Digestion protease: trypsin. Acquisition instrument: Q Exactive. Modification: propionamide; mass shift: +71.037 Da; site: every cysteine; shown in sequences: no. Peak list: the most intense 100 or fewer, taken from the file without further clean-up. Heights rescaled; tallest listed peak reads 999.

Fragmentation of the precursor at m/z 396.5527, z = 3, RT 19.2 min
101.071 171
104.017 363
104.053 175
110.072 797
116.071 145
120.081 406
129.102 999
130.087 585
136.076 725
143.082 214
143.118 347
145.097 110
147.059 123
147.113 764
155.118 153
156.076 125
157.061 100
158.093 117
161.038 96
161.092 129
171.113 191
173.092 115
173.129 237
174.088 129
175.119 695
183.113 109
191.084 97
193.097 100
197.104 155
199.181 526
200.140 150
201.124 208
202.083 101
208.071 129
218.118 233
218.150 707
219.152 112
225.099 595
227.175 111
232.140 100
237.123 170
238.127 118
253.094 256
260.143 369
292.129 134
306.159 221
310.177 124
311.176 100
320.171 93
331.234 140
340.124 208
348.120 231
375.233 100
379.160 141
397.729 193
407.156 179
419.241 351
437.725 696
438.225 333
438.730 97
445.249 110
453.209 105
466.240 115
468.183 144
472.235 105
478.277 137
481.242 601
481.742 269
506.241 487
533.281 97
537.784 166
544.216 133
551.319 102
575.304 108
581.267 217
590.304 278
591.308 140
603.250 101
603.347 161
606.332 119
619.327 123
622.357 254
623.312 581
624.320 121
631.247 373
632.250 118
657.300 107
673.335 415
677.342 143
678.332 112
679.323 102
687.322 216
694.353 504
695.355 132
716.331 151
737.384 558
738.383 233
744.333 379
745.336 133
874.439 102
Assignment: IISHDAGYIAK
Probability correct: 0.99
Lower-ranked matches: nothing close
PTMs: none; Theoretical neutral mass: 1186.6346 Da; Mass error: +1.4 ppm; Intensity explained: 44%; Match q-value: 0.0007; Neutral mass: 1186.636 Da; Residues whose order the peaks leave open: none
Peak labels: 129.102 y1-H2O, 110.072 immonium H, 147.113 y1, 136.076 immonium Y, 218.150 y2, 437.725 y8++, 481.242 y9++, 130.087 y1-NH3, 737.384 y7, 199.181 a2, 694.353 b7, 438.225 y8++ iso1, 481.742 y9++ iso1, 622.357 y6, 738.383 y7 iso1, 201.124 y2-NH3, 340.124 int(SHD), 407.156 int(DAGY), 537.784 y10++, 200.140 y2-H2O, 331.234 y3, 292.129 int(AGY), 695.355 b7 iso1, 619.327 b6-H2O, 219.152 y2 iso1, 227.175 b2, 453.209 int(ISHD), 472.235 y9-H2O++, 874.439 y8, 551.319 y5, 438.730 y8++ iso2